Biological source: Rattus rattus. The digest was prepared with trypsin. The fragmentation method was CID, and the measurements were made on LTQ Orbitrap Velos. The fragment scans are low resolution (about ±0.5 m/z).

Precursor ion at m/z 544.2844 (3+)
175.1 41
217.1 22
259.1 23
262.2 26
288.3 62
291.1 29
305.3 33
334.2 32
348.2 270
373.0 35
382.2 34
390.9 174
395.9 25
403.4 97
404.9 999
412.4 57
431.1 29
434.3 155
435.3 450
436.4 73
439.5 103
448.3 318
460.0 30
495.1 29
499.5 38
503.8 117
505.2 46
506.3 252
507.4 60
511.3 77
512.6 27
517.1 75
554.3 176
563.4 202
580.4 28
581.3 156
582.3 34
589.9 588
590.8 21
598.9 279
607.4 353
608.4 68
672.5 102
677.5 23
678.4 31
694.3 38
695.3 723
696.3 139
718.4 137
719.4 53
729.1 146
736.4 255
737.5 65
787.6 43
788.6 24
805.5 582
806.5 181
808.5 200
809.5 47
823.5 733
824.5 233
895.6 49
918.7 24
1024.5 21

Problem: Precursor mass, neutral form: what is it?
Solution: 1629.831 Da, where the mass equals 3 times (m/z − 1.00728).

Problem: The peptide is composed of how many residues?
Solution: A total of 11 residues.

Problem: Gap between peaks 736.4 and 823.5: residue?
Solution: A residue mass of 87.0, that of serine (S), matches the observed gap of 87.1.

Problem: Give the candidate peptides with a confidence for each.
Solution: [+304.2054]-EM[+15.9949]NLSETAFIR
Estimated confidence: very strong, 99%

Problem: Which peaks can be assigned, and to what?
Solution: 175.1 y1; 288.3 y2; 348.2 b3++; 403.4 y7-H2O++; 404.9 b4++; 412.4 y7++; 434.3 b1; 435.3 y3; 436.4 y3 iso1; 439.5 b5-H2O++; 448.3 b5++; 503.8 b6-H2O++; 506.3 y4; 507.4 y4 iso1; 554.3 b7-H2O++; 563.4 b7++ or b2-H2O; 581.3 b2; 582.3 b2 iso1; 589.9 b8-H2O++; 598.9 b8++; 607.4 y5; 608.4 y5 iso1; 672.5 b9++; 678.4 b3-NH3; 695.3 b3; 696.3 b3 iso1; 718.4 y6-H2O; 729.1 b10++; 736.4 y6; 737.5 y6 iso1; 808.5 b4; 809.5 b4 iso1; 823.5 y7; 824.5 y7 iso1; 895.6 b5; 1024.5 b6

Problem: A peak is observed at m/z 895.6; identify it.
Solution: Peak m/z 895.6 -> b5: the first 5 residues (EMNLS), charge 1+.

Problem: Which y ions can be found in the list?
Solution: y1, y2, y3, y4, y5, y6 and y7.

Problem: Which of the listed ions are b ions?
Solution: b1, b2, b3, b4, b5, b6, b8, b9 and b10.

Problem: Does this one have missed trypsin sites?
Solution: Missed sites: 0.